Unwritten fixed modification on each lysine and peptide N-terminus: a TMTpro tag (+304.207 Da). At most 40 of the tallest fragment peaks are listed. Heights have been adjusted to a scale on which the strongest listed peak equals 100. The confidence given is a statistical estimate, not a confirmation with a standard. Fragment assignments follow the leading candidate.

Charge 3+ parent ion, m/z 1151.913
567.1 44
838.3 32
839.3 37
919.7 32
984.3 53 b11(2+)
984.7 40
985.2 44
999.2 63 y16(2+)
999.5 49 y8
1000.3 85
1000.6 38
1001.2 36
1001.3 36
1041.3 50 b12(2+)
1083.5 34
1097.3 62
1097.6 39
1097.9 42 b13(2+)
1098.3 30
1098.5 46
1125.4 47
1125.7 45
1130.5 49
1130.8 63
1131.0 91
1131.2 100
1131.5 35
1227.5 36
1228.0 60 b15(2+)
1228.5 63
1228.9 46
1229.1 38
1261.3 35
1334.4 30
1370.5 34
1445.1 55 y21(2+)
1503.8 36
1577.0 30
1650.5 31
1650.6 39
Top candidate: FNKDQ(deam)QSAFYEILNM(ox)PNLNEEQR - 0.20 / FNKDQQ(deam)SAFYEILNM(ox)PNLNEEQR - 0.20 / FN(deam)KDQQSAFYEILNM(ox)PNLNEEQR - 0.15 / FNKDQQSAFYEILNM(ox)PNLN(deam)EEQR - 0.10 / anything else - 0.35
The site of the modification is ambiguous.

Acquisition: Sample from Homo sapiens. Recorded for this sample: material: pluripotent stem cell chromatin; extract: anti-PCGF3+5 chromatin immunoprecipitation (RIME). Digestion enzyme: trypsin. Instrument: Orbitrap Fusion Lumos, CID. MS2 resolution: low (0.5 m/z tolerance).